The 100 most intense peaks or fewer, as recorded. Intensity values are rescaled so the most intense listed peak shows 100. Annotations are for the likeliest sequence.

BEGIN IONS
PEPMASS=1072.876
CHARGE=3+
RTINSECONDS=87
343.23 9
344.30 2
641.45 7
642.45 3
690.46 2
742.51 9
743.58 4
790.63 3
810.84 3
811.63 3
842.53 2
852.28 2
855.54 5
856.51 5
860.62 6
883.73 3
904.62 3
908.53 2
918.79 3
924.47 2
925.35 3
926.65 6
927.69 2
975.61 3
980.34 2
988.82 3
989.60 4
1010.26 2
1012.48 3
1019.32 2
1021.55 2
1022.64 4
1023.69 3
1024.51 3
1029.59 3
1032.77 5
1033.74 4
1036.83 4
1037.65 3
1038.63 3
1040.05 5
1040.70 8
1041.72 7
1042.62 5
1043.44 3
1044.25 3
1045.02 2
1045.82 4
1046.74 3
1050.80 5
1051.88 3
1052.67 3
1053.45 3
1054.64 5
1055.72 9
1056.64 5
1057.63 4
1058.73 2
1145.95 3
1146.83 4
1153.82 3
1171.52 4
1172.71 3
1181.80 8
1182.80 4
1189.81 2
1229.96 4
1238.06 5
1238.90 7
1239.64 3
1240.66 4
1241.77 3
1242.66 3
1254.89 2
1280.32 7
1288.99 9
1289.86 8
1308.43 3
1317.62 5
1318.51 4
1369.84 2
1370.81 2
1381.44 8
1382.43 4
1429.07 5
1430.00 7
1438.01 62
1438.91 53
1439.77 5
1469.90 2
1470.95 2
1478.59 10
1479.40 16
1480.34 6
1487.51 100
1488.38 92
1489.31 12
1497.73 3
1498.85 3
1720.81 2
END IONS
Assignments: y3 = 343.23, y6 = 641.45, y7 = 742.51, y8 = 855.54, y9 = 926.65, y10 = 1040.70, y11 = 1153.82, y13 = 1369.84, b18^2+ = 924.47, b25^2+ = 1288.99, b28^2+ = 1438.01, b29^2+ = 1487.51, y10-H2O = 1022.64, b29-H2O^2+ or b29-NH3^2+ = 1478.59, y6 isotope = 642.45, y7 isotope = 743.58, y9 isotope = 927.69, y10-H2O isotope = 1023.69
Assignment: HIGPDAAQQQEM(ox)LNAVGAESLNALTGQIVPK
Certainty: near certain, 99%
Calculated mass: 3215.6245 Da
Intensity explained: 35%
Bond coverage: 9 of 30
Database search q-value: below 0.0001
Precursor neutral mass: 3215.606 Da
Order taken from the database: H1-A18, E19-S20, G26-I28, P30-K31

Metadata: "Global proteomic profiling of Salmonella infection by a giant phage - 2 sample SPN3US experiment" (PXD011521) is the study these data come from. Digestion of the proteins employed trypsin. For these measurements the instrument was LTQ Orbitrap Velos. Fragments were measured at unit resolution, so match them within 0.5 m/z.